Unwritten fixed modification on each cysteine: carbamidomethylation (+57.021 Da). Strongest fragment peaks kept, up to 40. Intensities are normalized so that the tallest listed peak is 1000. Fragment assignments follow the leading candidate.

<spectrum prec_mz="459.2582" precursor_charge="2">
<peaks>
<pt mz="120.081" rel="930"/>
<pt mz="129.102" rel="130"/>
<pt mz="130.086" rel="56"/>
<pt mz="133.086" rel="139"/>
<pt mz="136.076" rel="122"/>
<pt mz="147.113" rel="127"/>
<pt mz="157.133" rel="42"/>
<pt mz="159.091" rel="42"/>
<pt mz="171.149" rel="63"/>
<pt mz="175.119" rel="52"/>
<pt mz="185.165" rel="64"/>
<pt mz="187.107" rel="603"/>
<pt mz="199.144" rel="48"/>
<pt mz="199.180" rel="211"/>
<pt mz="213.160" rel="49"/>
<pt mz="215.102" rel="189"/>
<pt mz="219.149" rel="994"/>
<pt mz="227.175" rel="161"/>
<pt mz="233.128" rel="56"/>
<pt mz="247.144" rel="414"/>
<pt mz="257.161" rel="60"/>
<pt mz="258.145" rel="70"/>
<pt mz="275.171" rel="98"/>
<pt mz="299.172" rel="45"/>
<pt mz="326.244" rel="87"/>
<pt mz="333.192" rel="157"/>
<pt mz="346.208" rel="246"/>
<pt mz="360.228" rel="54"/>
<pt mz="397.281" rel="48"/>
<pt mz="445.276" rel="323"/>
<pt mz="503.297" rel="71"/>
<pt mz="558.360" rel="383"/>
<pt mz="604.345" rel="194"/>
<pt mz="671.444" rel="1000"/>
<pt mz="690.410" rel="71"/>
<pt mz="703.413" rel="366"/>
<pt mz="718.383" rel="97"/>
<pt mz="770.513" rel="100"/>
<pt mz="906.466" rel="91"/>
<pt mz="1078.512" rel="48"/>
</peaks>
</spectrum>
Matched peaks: y1-H2O 129.102, y1-NH3 130.086, y1 147.113, imm(W) 159.091, a2 187.107, b2 215.102, y2 333.192, y4 503.297, y5 604.345, y6 703.413
Suggested sequence: DVVTAVWK
Confidence: almost certain
Not ruled out: none in contention
PTMs: none
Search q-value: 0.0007
Neutral mass: 916.502 Da
Stretches of unproven order: D1-V2, A5-V6

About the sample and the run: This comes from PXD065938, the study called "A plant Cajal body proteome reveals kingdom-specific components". Derived from Nicotiana benthamiana. Experimental condition: material: leaf nuclear fractions and isolated Cajal bodies; extract: fluorescence-activated sorted nuclei and particles, crosslink reversed; method: label-free, Orbitrap Exploris 480, top20 HCD; pooled peak list. The protease here was trypsin. Where isotope peaks gave a fragment's charge, it was converted to its singly charged m/z.